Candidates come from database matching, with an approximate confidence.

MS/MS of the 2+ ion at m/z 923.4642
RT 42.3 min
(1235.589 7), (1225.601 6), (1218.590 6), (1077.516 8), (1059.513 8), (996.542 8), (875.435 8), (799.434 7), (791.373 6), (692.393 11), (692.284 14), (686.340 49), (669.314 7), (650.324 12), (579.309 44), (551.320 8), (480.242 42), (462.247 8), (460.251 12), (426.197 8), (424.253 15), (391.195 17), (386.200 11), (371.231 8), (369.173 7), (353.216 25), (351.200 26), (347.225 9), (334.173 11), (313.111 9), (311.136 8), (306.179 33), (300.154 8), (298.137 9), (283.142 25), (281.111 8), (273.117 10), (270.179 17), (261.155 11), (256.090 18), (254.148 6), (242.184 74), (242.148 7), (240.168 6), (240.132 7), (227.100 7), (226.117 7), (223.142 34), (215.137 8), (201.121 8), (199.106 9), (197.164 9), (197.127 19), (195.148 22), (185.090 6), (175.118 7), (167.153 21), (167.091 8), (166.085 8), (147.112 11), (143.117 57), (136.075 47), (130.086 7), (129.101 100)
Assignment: [+57.0215]-IYGADDIELLPEAQNK [moderate, 75%]
Precursor neutral mass: 1844.914 Da
Peak annotations: 129.101 -> y1-H2O+, 130.086 -> y1-NH3+, 136.075 -> imm Y, 143.117 -> a1+, 147.112 -> y1+, 261.155 -> y2+, 298.137 -> int. PEA, 306.179 -> a2+, 334.173 -> b2+, 391.195 -> b3+, 426.197 -> int. PEAQ, 460.251 -> y4+, 669.314 -> y6-NH3+, 686.340 -> y6+, 692.284 -> b6+, 799.434 -> y7+

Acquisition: Protease for the digest: trypsin. The method of fragmentation was HCD.